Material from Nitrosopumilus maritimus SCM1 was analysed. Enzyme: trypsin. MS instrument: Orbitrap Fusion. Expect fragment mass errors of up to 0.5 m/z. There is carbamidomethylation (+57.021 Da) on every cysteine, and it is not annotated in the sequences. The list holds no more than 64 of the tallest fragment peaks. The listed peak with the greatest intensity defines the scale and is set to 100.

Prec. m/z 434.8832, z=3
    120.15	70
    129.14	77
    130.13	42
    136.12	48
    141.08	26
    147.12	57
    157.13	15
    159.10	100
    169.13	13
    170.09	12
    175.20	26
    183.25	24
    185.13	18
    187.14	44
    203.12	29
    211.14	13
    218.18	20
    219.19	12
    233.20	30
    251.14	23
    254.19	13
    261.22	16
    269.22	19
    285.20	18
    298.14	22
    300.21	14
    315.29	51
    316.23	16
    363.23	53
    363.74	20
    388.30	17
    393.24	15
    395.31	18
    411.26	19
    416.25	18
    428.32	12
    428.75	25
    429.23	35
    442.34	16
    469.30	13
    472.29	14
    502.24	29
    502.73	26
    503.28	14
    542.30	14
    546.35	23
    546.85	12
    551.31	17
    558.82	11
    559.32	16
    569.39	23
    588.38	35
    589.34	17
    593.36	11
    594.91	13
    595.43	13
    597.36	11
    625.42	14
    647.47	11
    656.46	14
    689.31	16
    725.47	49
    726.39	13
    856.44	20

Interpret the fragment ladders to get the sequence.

Precursor m/z 434.8832, charge 3+, neutral mass 1301.628 Da.

The y ions, taken from the C-terminus, build up from water plus a proton (19.018):
y1 147.12: +128.10 = K/Q
y2 218.18: +71.06 = A
y3 315.29: +97.11 = P
y4 428.32: +113.03 = L/I
y5 588.38: +160.06 = C(+57.02)
y6 725.47: +137.09 = H
y7 856.44: +130.97 = M
What remains between the final y ion and the whole peptide (MH+)? 446.20 = residues left unassigned

b ladder, starting at 1.007 for a proton, read from the N-terminus:
b? 187.14: +186.13 = a gap, perhaps W, or A + D, or E + G, or S + V
b? 300.21: +113.07 = L/I

From b 300.21, y 856.44 and the neutral mass: 146.99 = F

These steps get as far as <gap 186.13>LFMHCLPA(K/Q), leaving the gaps open. I and L are not distinguished.

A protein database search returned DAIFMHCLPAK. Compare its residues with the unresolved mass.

The gap of 186.13 is DA, calculated 186.064.
The peptide's calculated mass is 1301.626 Da.

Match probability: 99%
Ions assigned: y1 (147.12), y2 (218.18), y3 (315.29), y4 (428.32), y5 (588.38), y6 (725.47), y6(2+) (363.23), y7 (856.44), y7(2+) (428.75), y8(2+) (502.24), y9(2+) (558.82), b2 (187.14), b3 (300.21), y1-H2O (129.14), b2-H2O (169.13), a2 (159.10), imm F (120.15), y5 iso1 (589.34), y6 iso1 (726.39)